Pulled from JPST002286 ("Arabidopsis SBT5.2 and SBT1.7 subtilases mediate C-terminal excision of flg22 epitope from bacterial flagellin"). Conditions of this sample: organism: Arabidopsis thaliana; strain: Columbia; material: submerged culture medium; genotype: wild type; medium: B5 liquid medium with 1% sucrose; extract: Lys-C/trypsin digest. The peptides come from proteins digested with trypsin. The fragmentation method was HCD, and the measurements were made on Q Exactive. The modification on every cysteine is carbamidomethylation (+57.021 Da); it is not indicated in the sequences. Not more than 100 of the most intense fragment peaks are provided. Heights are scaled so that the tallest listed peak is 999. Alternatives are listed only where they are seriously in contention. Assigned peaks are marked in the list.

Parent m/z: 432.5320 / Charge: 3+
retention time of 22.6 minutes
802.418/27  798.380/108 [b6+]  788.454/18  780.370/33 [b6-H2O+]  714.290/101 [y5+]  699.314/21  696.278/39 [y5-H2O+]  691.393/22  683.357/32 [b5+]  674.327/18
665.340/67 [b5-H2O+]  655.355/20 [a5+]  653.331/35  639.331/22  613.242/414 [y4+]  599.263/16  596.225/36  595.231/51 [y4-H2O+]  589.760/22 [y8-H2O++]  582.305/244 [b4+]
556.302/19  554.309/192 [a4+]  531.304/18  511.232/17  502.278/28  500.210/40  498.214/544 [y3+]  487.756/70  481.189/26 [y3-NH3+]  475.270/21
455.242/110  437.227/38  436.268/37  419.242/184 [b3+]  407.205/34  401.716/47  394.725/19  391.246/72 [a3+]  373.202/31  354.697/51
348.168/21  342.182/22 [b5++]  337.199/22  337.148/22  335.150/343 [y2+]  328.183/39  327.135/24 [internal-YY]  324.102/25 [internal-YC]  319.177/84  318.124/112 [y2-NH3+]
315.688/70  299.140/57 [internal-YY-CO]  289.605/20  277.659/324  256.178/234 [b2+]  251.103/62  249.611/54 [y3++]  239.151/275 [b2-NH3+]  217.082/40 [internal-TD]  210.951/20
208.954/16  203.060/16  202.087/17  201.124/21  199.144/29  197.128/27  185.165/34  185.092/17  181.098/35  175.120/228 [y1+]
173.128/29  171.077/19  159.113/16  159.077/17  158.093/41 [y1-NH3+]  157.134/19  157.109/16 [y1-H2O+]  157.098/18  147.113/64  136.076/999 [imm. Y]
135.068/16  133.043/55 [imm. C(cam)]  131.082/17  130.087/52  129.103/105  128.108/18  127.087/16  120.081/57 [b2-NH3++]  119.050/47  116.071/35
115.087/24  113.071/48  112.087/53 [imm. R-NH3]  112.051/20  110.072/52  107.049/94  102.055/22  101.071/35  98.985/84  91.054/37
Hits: {"VRYYTDYCR": 0.99}
Mods: only the fixed ones
Molecular formula: C57H82N16O17S
Precursor mass error: -1.8 ppm
Intensity explained: 65%
Measured neutral mass: 1294.574 Da